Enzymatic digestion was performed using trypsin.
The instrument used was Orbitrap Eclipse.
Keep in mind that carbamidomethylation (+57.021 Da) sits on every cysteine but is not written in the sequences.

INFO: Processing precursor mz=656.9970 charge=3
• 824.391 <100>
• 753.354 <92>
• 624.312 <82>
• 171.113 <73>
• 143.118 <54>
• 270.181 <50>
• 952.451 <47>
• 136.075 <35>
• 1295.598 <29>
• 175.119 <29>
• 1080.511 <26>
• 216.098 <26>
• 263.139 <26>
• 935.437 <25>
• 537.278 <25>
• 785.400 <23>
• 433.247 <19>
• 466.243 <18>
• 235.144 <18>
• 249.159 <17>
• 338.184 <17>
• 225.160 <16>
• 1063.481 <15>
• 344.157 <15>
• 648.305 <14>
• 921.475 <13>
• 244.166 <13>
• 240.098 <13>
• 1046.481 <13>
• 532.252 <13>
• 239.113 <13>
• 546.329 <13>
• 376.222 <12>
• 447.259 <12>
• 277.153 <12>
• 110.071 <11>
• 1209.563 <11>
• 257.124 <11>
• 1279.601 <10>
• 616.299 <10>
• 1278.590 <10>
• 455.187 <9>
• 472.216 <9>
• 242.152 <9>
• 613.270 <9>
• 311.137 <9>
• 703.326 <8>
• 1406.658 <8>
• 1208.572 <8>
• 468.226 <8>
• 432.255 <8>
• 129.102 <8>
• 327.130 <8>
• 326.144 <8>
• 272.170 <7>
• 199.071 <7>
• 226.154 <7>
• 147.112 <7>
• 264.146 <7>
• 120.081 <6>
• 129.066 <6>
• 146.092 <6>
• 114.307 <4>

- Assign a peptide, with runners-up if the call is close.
  1. AVVYLQSQQQAESAQYR (99%)

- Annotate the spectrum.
  136.075 imm Y, 143.118 a2, 171.113 b2, 175.119 y1, 216.098 int(QS), 235.144 int(VY-CO), 242.152 int(LQ), 249.159 int(YL-CO), 257.124 int(QQ), 263.139 int(VY), 270.181 b3, 277.153 int(YL), 326.144 int(QSQ-H2O), 338.184 y2, 344.157 int(QSQ), 376.222 int(VYL), 433.247 b4, 466.243 y3, 472.216 int(QSQQ), 532.252 y9-NH3^2, 537.278 y4, 546.329 b5, 624.312 y5, 648.305 y11^2, 703.326 y12-H2O^2, 753.354 y6, 824.391 y7, 935.437 y8-NH3, 952.451 y8, 1063.481 y9-NH3, 1080.511 y9, 1208.572 y10, 1278.590 y11-NH3, 1279.601 y11-NH3 isotope, 1295.598 y11

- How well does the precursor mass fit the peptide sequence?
  A theoretical m/z of 656.9973 puts the error at -0.5 ppm.

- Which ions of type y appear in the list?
  y1, y2, y3, y4, y5, y6, y7, y8, y9, y10 and y11.

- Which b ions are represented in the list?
  b2, b3, b4 and b5.